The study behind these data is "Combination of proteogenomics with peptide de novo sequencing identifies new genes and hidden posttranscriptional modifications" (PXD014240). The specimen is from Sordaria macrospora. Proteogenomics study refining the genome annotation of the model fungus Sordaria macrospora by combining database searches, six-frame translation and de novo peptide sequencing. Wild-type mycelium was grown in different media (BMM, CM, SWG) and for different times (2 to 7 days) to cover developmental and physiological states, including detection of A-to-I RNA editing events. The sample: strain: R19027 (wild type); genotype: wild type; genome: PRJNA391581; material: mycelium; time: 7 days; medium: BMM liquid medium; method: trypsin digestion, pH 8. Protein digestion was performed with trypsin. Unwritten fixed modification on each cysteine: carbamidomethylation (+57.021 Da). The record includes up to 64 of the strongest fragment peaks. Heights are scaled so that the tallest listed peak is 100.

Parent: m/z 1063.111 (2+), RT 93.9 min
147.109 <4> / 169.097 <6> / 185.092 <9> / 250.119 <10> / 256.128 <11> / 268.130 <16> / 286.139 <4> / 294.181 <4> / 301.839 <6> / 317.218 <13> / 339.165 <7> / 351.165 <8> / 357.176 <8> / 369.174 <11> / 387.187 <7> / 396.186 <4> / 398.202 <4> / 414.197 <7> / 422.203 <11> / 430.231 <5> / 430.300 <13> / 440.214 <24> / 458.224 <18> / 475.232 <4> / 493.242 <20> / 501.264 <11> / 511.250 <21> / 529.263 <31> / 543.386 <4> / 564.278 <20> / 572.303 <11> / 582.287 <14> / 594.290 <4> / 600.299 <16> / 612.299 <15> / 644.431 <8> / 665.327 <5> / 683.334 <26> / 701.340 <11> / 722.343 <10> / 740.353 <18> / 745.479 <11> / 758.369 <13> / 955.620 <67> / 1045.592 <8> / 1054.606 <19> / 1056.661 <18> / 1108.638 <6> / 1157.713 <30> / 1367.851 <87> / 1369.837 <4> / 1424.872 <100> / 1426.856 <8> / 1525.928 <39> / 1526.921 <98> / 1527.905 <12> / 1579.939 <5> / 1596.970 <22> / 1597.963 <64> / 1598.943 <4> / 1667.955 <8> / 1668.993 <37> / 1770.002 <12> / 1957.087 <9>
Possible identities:
1. APSTTAATGPITTPLTTLLGIK | 99%
Chemical formula: C95H165N23O31 | Monoisotopic mass: 2124.2042 Da | Matched intensity: 64% | Bond coverage: 16 of 21 | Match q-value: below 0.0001 | Source protein: 2-nitropropane dioxygenase (SMACR_03971, A0A8S8ZZX3) | Residues: 2-23 | Protein's organism: Sordaria macrospora | Neutral mass: 2124.207 Da | Order not fixed by the main ion series: A1-P2, P10-I11, P14-L15, G20-K22
Ion assignments: 1424.872 -> y14, 1367.851 -> y13, 955.620 -> y9, 1525.928 -> y15, 529.263 -> b6, 1157.713 -> y11, 683.334 -> b8-H2O, 440.214 -> b5-H2O, 1596.970 -> y16, 511.250 -> b6-H2O, 1054.606 -> prec-NH3 2+, 458.224 -> b5, 1056.661 -> y10, 740.353 -> b9-H2O, 600.299 -> b7, 268.130 -> PST-H2O internal, 582.287 -> b7-H2O, 430.300 -> y4, 758.369 -> b9, 317.218 -> y3, 501.264 -> a6, 701.340 -> b8, 745.479 -> y7, 256.128 -> b3, 572.303 -> a7, 185.092 -> PS internal, 357.176 -> b4, 644.431 -> y6, 339.165 -> b4-H2O, 387.187 -> PSTT internal, 169.097 -> b2, 430.231 -> a5, 1579.939 -> y16-NH3, 286.139 -> PST internal, 543.386 -> y5